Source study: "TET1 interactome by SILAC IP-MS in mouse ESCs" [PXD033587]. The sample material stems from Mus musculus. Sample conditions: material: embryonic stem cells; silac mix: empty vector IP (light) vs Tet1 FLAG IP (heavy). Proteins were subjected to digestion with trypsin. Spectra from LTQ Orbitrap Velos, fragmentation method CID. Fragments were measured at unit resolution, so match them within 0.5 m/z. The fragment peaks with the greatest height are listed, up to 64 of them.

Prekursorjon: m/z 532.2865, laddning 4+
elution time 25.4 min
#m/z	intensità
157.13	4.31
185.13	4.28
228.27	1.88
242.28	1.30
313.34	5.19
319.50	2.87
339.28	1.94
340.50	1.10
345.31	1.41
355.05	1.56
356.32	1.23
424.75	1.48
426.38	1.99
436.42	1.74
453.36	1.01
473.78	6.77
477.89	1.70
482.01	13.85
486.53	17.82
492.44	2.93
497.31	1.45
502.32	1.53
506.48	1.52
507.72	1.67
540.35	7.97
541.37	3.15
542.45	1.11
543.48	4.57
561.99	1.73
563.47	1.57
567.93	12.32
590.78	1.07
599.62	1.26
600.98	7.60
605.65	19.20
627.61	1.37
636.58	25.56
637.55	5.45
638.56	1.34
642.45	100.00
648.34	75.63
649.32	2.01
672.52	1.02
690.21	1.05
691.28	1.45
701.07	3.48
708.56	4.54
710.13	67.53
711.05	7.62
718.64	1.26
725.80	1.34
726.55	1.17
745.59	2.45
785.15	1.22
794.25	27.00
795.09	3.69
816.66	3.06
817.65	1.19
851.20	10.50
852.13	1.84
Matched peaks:
492.44 → y4
543.48 → y10++
600.98 → y11++
636.58 → y12++
710.13 → y13++
745.59 → y14++
794.25 → y15++
851.20 → y16++
567.93 → y16+++
605.65 → y17+++
648.34 → y18+++
185.13 → b2
313.34 → b3
540.35 → b5
708.56 → b7
701.07 → y13-H2O++
541.37 → b5 isotope
Candidate: AIQINPAFADAHSNLASIHK(+8) [99%]
PTMs: a heavy SILAC label on K20 | Formula: C88[13C]6H148N26[15N]2O28 | Calculated monoisotopic mass: 2125.1160 Da | Mass error: +0.4 ppm | Matched intensity: 57% | Cleavages seen: 10 of 19 | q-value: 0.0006 | Taxon: Mus musculus | Observed mass: 2125.117 Da